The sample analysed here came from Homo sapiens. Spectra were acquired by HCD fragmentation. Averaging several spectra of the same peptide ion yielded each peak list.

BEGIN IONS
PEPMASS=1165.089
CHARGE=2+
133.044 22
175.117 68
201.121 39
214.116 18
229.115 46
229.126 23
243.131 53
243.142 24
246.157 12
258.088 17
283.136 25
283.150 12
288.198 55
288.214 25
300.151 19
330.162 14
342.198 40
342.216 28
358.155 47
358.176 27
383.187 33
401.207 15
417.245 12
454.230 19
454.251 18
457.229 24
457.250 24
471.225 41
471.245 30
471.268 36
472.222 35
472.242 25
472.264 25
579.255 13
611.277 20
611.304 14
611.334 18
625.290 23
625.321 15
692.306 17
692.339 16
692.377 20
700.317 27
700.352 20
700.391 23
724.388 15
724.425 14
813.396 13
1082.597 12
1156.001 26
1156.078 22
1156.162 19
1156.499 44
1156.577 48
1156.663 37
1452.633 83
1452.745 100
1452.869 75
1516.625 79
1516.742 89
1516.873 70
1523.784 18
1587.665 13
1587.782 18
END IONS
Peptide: LDIEVTAAPSADLNQVLQEM[Oxidation]R
Assignment confidence: strong
Lower-ranked matches: -
Elemental formula: C98H165N27O36S
Calculated mass: 2328.1631 Da
Share of listed intensity explained: 37%
From protein: Keratin, type I cytoskeletal 39 (KRT39, Q6A163)
Location: 249-269
Protein's organism: Homo sapiens
Fragment assignments:
| m/z | ion |
|---|---|
| 175.117 | y1 |
| 201.121 | a2 |
| 229.115 | b2 |
| 300.151 | int ADL |
| 330.162 | int EVT |
| 342.198 | b3 |
| 358.155 | int DIE |
| 401.207 | int EVTA |
| 457.229 | int DIEV |
| 471.225 | int DLNQ |
| 471.245 | b4 |
| 579.255 | y4 |
| 692.339 | y5 |
| 724.388 | b7-H2O |
| 1082.597 | y9-CH4SO |
| 1156.078 | prec-H2O 2+ |
| 1156.577 | prec-NH3 2+ |
| 1452.745 | y13-CH4SO |
| 1516.742 | y13 |
| 1523.784 | y14-CH4SO |
| 1587.782 | y14 |